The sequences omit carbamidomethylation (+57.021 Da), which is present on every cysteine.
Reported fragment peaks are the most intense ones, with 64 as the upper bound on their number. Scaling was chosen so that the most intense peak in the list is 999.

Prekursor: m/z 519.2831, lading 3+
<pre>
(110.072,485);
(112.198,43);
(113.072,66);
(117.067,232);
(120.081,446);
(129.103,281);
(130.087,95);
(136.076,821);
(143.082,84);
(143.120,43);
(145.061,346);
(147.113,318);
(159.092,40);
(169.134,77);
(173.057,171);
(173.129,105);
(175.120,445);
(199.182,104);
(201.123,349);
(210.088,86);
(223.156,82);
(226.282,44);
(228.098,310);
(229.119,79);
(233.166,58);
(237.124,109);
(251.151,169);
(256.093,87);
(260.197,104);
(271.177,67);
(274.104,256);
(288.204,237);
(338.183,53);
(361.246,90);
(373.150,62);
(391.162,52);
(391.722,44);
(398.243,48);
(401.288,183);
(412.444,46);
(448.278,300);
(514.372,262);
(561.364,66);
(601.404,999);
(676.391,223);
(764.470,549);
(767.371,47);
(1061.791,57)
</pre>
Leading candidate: SGSIHIDGIDISTIK, 99%
Modifications: none | Elemental formula: C67H114N18O24 | Calculated mass: 1554.8253 Da | Share of listed intensity explained: 28% | Source protein: Uncharacterized protein (SMACR_01630, A0A8S8ZWR4) | Position in protein: 1354-1368 | Protein's organism: Sordaria macrospora | Precursor neutral mass: 1554.827 Da | Stretches of unproven order: S1-G2, S3-G8
Peaks accounted for: 147.113 y1; 260.197 y2; 361.246 y3; 448.278 y4; 561.364 y5; 676.391 y6; 145.061 b2; 767.371 b8; 129.103 y1-18; 130.087 y1-17; 117.067 a2; 338.183 int. SIH; 110.072 imm(H)

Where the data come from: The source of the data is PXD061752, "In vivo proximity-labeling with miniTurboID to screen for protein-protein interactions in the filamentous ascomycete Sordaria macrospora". Source species: Sordaria macrospora. Proximity labeling (BioID) with a smaller miniTurboID biotin ligase was tested in the filamentous fungus Sordaria macrospora, using the STRIPAK interactor SCI1 as bait. Strains expressing SCI1-TurboID, SCI1-miniTurboID (complementing a sci1 deletion) or free TurboID (control) were grown in three biological replicates, and biotinylated proteins were enriched and identified by label-free LC-MS. Conditions of this sample: material: mycelium, biotin affinity-enriched proteins; medium: Biomalt maize medium. For digestion, trypsin was used. Run on Q Exactive HF. These are deconvoluted peaks, so an ion of higher charge, the precursor included, can appear at its 1+ m/z.